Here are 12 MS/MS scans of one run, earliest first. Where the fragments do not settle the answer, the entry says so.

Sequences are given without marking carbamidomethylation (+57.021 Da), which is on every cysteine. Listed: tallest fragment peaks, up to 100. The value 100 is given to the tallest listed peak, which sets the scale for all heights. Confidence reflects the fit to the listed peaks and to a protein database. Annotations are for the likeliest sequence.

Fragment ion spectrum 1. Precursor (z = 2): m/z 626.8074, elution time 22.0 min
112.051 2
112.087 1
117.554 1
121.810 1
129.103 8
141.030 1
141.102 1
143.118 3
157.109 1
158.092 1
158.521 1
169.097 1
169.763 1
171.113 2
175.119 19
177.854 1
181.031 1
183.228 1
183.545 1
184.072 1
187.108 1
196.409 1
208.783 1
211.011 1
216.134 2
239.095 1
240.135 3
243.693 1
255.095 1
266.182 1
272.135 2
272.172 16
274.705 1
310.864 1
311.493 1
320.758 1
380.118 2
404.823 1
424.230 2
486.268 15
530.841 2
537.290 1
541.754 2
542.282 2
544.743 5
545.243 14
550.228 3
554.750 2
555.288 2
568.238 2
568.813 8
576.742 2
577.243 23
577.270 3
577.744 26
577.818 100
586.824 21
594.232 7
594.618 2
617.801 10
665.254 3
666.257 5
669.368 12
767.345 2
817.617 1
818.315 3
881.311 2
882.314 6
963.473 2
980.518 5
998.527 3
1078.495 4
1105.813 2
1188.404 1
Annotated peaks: y1 (175.119), y4 (486.268), y9 2+ (541.754), y10 2+ (577.270), b2 (171.113), b7 (767.345), b9 (963.473), b10 (1078.495), y1-H2O (157.109), y1-NH3 (158.092), y2-H2O (272.135), y5-H3PO4 (555.288), b3-H2O (240.135), b7-H3PO4 (669.368), b10-H3PO4 (980.518), a2 (143.118), prec-H3PO4 2+ (577.818), prec-H2O 2+ (617.801), int(SV-H2O) (169.097), int(SV) (187.108), immonium R-NH3 (112.087)
Top candidate: VASVSRS(ph)PVDR (confidence 90%)
Order not shown by the fragments: S3-S7, P8-V9

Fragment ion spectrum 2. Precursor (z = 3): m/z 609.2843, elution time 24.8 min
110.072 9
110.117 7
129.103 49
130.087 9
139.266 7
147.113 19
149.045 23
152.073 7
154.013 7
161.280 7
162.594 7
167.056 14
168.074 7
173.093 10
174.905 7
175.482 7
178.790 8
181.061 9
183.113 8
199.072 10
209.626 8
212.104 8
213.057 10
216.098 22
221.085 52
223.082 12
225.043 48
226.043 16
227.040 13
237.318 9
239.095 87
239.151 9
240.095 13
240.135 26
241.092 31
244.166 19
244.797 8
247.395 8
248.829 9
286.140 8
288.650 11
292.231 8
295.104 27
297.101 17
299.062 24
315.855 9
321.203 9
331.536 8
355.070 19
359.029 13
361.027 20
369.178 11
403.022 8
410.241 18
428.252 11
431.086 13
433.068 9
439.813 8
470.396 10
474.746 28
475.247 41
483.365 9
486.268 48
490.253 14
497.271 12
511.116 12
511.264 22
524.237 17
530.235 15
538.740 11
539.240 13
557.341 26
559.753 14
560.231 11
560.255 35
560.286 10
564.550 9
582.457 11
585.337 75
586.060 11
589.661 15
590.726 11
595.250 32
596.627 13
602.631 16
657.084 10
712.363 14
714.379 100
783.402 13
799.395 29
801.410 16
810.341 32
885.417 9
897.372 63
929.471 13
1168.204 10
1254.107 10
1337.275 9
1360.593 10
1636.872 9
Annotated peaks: y1 (147.113), y2 (244.166), y4 (428.252), y5 (595.250), y7 (810.341), y8 (897.372), b4 (486.268), b5 (585.337), b6 (714.379), b7 (801.410), b8 (929.471), y1-H2O (129.103), y1-NH3 (130.087), y4-H2O (410.241), y5-H3PO4 (497.271), y7-H3PO4 (712.363), y8-H3PO4 (799.395), b7-H2O (783.402), a5 (557.341)
Top candidate: RETVVESQSSQS(ph)PSPK (confidence 75%); or RETVVESQSSQSPS(ph)PK (confidence 25%)
Same sequence; the site is what is uncertain.
Species: Mus musculus

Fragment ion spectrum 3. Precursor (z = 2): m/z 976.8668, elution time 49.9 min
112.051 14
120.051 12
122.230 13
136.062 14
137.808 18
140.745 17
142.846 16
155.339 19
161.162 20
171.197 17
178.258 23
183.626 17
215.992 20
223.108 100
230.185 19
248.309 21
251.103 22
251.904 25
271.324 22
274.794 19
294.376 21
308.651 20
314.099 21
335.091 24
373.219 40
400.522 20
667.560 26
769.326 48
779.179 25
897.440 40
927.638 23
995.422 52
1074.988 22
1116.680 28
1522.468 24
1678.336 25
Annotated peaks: y3 (373.219), y7 (769.326), y9 (995.422), b2 (251.103), y9-H3PO4 (897.440), a2 (223.108)
Top candidate: SYESSEDCPEAASS(ph)PTR (confidence 80%); or SYESSEDCPEAAS(ph)SPTR (confidence 10%)
Same sequence; the site is what is uncertain.
Species: Mus musculus

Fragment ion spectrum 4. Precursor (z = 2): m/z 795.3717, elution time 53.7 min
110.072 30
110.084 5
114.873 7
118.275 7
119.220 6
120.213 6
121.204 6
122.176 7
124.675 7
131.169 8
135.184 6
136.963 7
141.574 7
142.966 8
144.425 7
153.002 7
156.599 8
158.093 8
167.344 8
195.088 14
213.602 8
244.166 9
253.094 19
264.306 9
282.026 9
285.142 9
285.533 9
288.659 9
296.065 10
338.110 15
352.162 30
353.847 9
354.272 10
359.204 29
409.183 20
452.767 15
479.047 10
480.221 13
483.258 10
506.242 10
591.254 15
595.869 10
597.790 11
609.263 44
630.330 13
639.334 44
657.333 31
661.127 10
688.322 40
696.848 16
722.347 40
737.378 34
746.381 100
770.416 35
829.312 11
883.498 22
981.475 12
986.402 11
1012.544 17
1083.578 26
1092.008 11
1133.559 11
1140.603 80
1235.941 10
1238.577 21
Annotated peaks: y3 (359.204), y8 (981.475), y11 (1238.577), y12 2+ (688.322), b3 (352.162), b4 (409.183), b5 (480.221), b6 (609.263), b7 (722.347), y1-NH3 (158.093), y6-H3PO4 (657.333), y7-H3PO4 (770.416), y8-H3PO4 (883.498), y9-H3PO4 (1012.544), y10-H3PO4 (1083.578), y11-H3PO4 (1140.603), y12-H3PO4 2+ (639.334), y13-H3PO4 2+ (696.848), b6-H2O (591.254), b11-H3PO4 (1133.559), prec-H3PO4 2+ (746.381), int(HG) (195.088), int(DH) (253.094), int(QS(ph)) (296.065), immonium H (110.072)
Top candidate: VDHGAEIITQS(ph)PSR (confidence 75%); or VDHGAEIIT(ph)QSPSR (confidence 25%)
Same sequence; the site is what is uncertain.
Species: Mus musculus

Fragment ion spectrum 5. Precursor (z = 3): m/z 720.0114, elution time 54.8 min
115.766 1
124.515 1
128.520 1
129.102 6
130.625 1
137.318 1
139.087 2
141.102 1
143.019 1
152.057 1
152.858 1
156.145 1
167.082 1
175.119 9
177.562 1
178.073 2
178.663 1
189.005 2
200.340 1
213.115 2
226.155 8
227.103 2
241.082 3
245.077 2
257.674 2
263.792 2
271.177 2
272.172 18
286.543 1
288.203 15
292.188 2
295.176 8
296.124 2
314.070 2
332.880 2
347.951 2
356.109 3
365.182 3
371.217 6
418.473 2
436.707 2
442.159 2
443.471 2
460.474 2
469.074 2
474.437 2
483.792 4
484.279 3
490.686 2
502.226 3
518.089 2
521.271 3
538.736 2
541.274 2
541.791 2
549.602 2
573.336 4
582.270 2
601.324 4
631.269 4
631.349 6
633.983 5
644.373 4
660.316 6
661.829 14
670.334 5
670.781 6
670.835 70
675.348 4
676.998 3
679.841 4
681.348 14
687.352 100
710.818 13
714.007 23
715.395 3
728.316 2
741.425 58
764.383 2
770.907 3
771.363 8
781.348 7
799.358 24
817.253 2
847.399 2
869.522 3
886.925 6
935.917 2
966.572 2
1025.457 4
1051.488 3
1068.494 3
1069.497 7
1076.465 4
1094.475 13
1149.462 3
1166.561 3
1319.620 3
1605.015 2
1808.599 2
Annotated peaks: y1 (175.119), y2 (288.203), y5 (573.336), y6 (644.373), y7 (741.425), y7 2+ (371.217), y8 (869.522), y9 (966.572), y9 2+ (483.792), y14 2+ (764.383), y17 3+ (633.983), y18 3+ (676.998), b4 (502.226), b5 (631.269), b6 (728.316), b7 (799.358), b9 (1025.457), b17 2+ (935.917), y2-NH3 (271.177), y12-H3PO4 2+ (631.349), y14-H3PO4 2+ (715.395), b2-H2O (241.082), b7-H2O (781.348), b10-H3PO4 (1094.475), b12-H3PO4 (1319.620), b12-H3PO4 2+ (660.316), b17-H3PO4 2+ (886.925), a7 (771.363), prec-H3PO4 3+ (687.352), prec-H2O 3+ (714.007), int(PK) (226.155), int(EP) (227.103)
Top candidate: EESREPAPES(ph)PKPAGVEIR (confidence 99%)
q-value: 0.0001; Species: Mus musculus; Order not shown by the fragments: S3-R4, P8-E9, G15-E17

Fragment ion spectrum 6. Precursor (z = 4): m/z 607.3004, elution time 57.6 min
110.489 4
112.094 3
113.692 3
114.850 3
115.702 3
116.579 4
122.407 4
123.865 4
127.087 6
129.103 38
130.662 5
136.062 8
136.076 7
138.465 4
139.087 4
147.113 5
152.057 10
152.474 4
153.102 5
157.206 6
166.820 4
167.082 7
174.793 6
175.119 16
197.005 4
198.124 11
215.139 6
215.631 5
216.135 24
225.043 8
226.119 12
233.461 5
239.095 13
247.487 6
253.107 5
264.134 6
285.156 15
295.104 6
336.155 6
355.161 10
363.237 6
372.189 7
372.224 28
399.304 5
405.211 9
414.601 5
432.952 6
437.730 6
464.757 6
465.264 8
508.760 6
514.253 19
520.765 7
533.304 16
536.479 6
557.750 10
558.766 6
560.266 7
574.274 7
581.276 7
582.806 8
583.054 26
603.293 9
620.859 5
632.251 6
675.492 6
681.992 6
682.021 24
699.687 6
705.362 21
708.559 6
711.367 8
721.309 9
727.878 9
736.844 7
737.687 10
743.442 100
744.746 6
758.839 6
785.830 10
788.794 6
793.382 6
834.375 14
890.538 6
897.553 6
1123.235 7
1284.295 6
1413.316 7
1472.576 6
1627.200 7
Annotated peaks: y1 (175.119), y3 (405.211), y4 (533.304), y6 (743.442), y6 2+ (372.224), y12 2+ (727.878), y18 3+ (682.021), y19 3+ (737.687), b2 (216.135), b13 2+ (721.309), b14 2+ (785.830), b2-H2O (198.124), b3-H3PO4 (285.156), b9-H3PO4 2+ (437.730), b14-H3PO4 2+ (736.844), b15-H3PO4 2+ (793.382), prec-H3PO4 4+ (582.806), int(PQE) (355.161)
Top candidate: SKS(ph)PGLGHQEDPQEIPLKTER (confidence 85%); or anything else (confidence 15%)
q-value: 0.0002; Species: Mus musculus; Order not shown by the fragments: S1-K2, P4-Q9, E10-Q13, P16-L17, T19-E20

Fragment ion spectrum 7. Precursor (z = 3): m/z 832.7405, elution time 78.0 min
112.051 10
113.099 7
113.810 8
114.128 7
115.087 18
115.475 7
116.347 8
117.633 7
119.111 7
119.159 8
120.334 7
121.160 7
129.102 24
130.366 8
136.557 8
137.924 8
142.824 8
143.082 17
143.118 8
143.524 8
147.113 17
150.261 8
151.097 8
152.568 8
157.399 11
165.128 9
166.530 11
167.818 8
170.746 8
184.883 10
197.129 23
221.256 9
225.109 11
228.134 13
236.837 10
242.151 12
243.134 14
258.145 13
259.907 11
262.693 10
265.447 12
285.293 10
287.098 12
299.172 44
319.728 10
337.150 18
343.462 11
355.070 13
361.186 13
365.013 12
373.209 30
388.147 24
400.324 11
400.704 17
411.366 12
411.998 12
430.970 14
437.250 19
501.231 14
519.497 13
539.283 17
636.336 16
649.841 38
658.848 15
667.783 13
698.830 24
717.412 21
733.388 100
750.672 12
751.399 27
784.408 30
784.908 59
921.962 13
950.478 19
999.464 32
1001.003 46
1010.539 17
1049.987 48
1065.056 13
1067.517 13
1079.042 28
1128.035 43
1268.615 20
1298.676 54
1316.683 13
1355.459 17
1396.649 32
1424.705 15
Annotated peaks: y1 (147.113), y3 (373.209), y12 (1396.649), y12 2+ (698.830), y18 2+ (999.464), y19 2+ (1049.987), y21 2+ (1128.035), b2 (143.082), b3 (242.151), b4 (299.172), y1-H2O (129.102), y2-H2O (258.145), y5-H3PO4 (539.283), y6-H3PO4 (636.336), y7-H3PO4 (733.388), y12-H3PO4 (1298.676), y12-H3PO4 2+ (649.841), y18-H3PO4 2+ (950.478), y19-H3PO4 2+ (1001.003), y21-H3PO4 2+ (1079.042), b19-NH3 2+ (921.962), a2 (115.087), int(AVG) (228.134), int(GND) (287.098), int(TGND) (388.147), int(PPNK) (437.250)
Top candidate: AAVGVTGNDITTPPNKEPPPS(ph)PEK (confidence 90%)
Species: Mus musculus; Order not shown by the fragments: G7-T12, P13-S21, P22-E23

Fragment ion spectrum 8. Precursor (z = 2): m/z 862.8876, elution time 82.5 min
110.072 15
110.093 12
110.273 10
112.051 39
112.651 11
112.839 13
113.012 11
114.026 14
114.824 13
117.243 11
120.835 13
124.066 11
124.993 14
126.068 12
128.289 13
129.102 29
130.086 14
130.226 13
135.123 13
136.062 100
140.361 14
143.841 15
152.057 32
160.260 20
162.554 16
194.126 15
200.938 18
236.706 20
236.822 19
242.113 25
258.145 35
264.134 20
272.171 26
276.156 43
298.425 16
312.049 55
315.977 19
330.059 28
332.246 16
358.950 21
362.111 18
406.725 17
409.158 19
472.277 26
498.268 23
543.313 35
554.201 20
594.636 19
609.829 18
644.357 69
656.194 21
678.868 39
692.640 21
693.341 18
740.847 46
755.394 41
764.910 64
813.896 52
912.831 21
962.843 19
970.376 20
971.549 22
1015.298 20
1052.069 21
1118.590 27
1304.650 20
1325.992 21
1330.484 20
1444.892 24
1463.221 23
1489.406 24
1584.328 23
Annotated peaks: y2 (276.156), y4 (472.277), y5 (543.313), y7 (755.394), y12 2+ (693.341), b8 (970.376), y1-H2O (129.102), y1-NH3 (130.086), y2-H2O (258.145), y12-H3PO4 2+ (644.357), b3-H3PO4 (242.113), b14-H3PO4 2+ (740.847), prec-H3PO4 2+ (813.896), int(PS(ph)P) (362.111)
Top candidate: T(ph)ASPS(ph)PLRPDAPVEK (confidence 55%); or TAS(ph)PS(ph)PLRPDAPVEK (confidence 35%)
Same sequence; the site is what is uncertain.
Species: Mus musculus

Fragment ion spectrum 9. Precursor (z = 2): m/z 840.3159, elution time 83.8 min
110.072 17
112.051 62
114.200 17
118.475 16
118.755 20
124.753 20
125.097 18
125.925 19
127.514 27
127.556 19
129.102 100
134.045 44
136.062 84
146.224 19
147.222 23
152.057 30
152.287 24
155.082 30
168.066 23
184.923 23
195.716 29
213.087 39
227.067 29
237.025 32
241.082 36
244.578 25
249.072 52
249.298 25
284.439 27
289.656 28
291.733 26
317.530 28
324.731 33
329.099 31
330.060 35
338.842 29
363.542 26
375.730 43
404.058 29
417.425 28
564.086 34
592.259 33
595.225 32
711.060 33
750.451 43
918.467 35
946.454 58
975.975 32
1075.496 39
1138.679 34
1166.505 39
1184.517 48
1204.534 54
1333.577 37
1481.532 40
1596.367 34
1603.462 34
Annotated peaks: y1 (134.045), y2 (249.072), b8-H3PO4 (946.454), b9-H3PO4 (1075.496), b10-H3PO4 (1204.534), b11-H3PO4 (1333.577)
Top candidate: KYVIS(ph)DEEEEEDD (confidence 90%)
Species: Mus musculus; Order not shown by the fragments: K1-E11

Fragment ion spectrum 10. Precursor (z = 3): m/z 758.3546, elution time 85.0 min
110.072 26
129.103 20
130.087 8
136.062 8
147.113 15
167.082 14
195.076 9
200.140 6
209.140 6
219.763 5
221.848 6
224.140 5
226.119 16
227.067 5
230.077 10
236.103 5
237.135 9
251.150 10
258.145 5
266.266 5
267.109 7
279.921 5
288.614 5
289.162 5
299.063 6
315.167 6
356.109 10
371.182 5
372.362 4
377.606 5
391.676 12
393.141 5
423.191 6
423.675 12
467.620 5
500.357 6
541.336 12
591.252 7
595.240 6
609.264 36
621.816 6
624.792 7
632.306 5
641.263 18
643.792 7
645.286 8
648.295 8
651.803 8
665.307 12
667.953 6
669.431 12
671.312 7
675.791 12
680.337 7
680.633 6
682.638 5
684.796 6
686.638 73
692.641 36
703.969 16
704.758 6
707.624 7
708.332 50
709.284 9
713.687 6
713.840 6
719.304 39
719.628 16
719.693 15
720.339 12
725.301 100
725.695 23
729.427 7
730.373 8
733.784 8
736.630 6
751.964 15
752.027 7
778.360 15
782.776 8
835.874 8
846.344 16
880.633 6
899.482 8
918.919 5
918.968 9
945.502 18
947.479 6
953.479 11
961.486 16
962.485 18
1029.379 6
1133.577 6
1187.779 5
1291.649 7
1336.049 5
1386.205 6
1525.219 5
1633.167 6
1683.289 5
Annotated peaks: y4 (500.357), y6 (729.427), y8 (945.502), y10 (1133.577), y12 (1291.649), y14 2+ (730.373), y18 2+ (961.486), prec-H3PO4 3+ (725.695), immonium H (110.072)
Top candidate: SS(ph)PPVEHPAGTSTTDNDVIIR (confidence 50%); or S(ph)SPPVEHPAGTSTTDNDVIIR (confidence 35%)
Same sequence; the site is what is uncertain.
Species: Mus musculus

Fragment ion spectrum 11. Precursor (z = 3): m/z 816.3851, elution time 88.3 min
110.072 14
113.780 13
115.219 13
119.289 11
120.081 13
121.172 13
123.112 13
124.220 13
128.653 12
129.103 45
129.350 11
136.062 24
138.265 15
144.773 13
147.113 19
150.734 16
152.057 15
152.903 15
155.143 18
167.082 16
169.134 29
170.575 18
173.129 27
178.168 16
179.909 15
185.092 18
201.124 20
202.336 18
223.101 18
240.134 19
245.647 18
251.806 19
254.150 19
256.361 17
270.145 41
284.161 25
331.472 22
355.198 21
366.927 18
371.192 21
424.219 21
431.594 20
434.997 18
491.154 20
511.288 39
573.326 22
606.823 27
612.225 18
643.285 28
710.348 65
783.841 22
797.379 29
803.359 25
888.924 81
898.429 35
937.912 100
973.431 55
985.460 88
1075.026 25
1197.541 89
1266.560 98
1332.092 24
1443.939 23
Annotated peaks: y6 (710.348), y7 (797.379), y8 (898.429), y9 (985.460), y11 (1197.541), y17 2+ (937.912), y18 2+ (973.431), b2 (201.124), b6 (573.326), y12-H3PO4 (1266.560), y17-H3PO4 2+ (888.924), y21-H3PO4 2+ (1075.026), b3-H2O (270.145), a2 (173.129), int(SP-H2O) (167.082), int(SP) (185.092), int(PVG) (254.150), int(PVGEK) (511.288)
Top candidate: LSSLTAPVGEKS(ph)PDSTSPSYSTR (confidence 90%)
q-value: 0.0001; Species: Mus musculus; Order not shown by the fragments: L1-S2, S3-T5, P7-S12, P13-D14, P18-R23

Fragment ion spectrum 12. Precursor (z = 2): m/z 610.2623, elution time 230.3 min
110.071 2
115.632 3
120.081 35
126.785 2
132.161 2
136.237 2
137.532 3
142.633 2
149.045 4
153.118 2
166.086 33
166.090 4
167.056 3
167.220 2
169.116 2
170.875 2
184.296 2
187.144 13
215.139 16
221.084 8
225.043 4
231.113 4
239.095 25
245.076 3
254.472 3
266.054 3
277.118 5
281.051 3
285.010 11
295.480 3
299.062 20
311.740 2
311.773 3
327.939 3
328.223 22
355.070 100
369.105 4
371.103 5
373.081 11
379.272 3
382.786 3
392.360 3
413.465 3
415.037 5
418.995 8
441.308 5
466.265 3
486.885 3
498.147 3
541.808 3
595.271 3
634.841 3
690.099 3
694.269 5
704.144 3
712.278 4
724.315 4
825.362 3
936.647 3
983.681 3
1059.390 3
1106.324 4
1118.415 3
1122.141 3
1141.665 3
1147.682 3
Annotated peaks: y1 (166.086), b2 (215.139), b3 (328.223), b4 (441.308), y2-H2O (277.118), a2 (187.144), immonium F (120.081)
Top candidate: TLLLSS(ph)DDEF (confidence 50%); or TLLLS(ph)SDDEF (confidence 40%)
Same sequence; the site is what is uncertain.
Species: Mus musculus

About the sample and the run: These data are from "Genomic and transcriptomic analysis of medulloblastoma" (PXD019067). Origin (species): Mus musculus. Sample details: material: cerebellar neural progenitor cells (primary culture); extract: phosphopeptides. Digestion of the proteins employed trypsin. Instrument = LTQ Orbitrap Elite.